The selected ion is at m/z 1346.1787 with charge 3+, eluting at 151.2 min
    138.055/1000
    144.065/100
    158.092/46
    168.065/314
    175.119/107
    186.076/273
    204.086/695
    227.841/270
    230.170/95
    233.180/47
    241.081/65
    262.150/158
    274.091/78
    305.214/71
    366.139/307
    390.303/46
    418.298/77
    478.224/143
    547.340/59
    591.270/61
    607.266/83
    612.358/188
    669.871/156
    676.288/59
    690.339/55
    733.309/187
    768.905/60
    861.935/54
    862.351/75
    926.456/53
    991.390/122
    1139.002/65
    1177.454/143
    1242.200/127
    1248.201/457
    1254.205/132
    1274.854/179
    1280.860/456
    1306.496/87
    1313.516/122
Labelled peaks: 158.092 [y(1)-NH3]; 175.119 [y(1)]; 262.150 [y(2)]; 305.214 [intact tag]; 390.303 [a(1)]; 418.298 [b(1)]; 478.224 [y(4)]; 547.340 [b(2)]; 607.266 [y(5)]; 612.358 [b(5)²⁺]; 669.871 [b(6)²⁺]; 676.288 [y(6)-H3PO4]; 733.309 [y(7)-H3PO4]; 768.905 [b(8)-H3PO4²⁺]; 861.935 [b(10)-H3PO4²⁺]; 862.351 [y(8)-H3PO4]; 926.456 [b(11)-H3PO4²⁺]; 991.390 [y(9)-H3PO4]; 1139.002 [b(14)-H3PO4²⁺]; 1177.454 [y(11)-H3PO4]; 1306.496 [y(12)-H3PO4]; 1313.516 [p-H3PO4³⁺]
Putative IDs:
* (+304.21)-IEK(+304.21)EDDS(+79.97)EGEES(+79.97)EEEEEGEEEGS(+79.97)ESESR: highly likely, 95%
Elemental formula: C138[13C]14H239N34[15N]4O83P3
Theoretical neutral mass: 4035.5213 Da
Backbone bonds with an ion: 8 of 27
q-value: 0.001
Protein's organism: Homo sapiens

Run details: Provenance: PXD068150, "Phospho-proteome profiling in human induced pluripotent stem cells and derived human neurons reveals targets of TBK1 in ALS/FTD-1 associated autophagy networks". The sample under study is from Homo sapiens. Experimental condition: method: TMTpro 18-plex, Orbitrap HCD MS2. Proteins were cut into peptides with trypsin. The method of fragmentation was HCD.